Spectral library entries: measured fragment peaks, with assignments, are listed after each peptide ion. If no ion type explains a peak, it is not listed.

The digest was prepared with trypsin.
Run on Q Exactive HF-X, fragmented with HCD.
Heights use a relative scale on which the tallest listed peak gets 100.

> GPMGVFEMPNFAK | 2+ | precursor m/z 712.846
[983.477,100][y(8)] [576.321,86][y(5)] [155.083,78][b(2)] [414.222,61][a(5)] [127.088,52][a(2)]
[1139.570,47][y(10)] [343.147,34][b(4)] [707.363,33][y(6)] [120.082,30][Imm-F] [104.055,25][Imm-M]
[201.126,25][y(2)-NH3] [836.407,23][y(7)] [442.218,23][b(5)] [212.106,21][internal PN] [129.104,19][y(1)-H2O]
[1270.612,18][y(11)] [147.115,18][y(1)] [1082.548,17][y(9)] [286.125,16][b(3)] [268.115,13][b(3)-H2O]
[348.197,13][y(3)-NH3] [359.175,12][internal PNF] [218.153,11][y(2)]
Probability: 99%

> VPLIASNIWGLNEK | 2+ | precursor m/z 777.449
[1131.594,100][y(10)] [197.131,83][b(2)] [244.096,80][internal NE] [310.216,76][b(3)] [211.147,71][internal PL]
[169.136,64][a(2)] [1060.555,52][y(9)] [746.393,50][y(6)] [1244.678,49][y(11)] [324.232,46][internal PLI]
[560.310,45][y(5)] [727.913,40][y(13)++] [183.152,39][internal PL-CO] [423.302,30][b(4)] [1357.763,27][y(12)]
[390.203,25][y(3)] [395.310,19][a(4)] [395.268,19][internal PLIA] [973.524,18][y(8)] [147.114,17][y(1)]
[859.478,15][y(7)]
Probability: 99%